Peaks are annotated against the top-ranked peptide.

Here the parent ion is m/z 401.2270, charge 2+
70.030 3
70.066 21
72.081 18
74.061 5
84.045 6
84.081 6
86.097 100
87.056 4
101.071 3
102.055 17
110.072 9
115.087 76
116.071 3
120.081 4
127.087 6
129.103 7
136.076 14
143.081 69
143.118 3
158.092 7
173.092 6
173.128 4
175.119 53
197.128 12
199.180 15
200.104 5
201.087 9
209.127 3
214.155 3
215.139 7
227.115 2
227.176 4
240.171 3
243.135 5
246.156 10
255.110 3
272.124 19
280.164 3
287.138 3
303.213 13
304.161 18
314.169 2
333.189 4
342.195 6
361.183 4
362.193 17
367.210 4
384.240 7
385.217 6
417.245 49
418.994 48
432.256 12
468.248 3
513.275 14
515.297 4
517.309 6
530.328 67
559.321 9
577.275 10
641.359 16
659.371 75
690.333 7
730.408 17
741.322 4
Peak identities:
175.119: y1+
304.161: y2+
417.245: y3+
530.328: y4+
659.371: y5+
730.408: y6+
143.081: b2+
272.124: b3+
158.092: y1-NH3+
287.138: y2-NH3+
641.359: y5-H2O+
115.087: a2+
173.092: int AE-CO
199.180: int IL-CO
201.087: int AE
215.139: int EI-CO
227.176: int IL
243.135: int EI
314.169: int AEI
84.045: imm E-H2O
86.097: imm L/I
102.055: imm E
Possible sequences:
#1 AAEILER (0.50)
#2 AAELLER (0.50)

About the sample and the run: The sample is from Pseudomonas aeruginosa BWHPSA046. Recorded for this sample: strain: PAO1; material: total cell lysate; extract: streptavidin enrichment of desthiobiotin-clicked proteins. The sample was digested using trypsin. Analysis was carried out on Q Exactive Plus. Where isotope peaks gave a fragment's charge, it was converted to its singly charged m/z.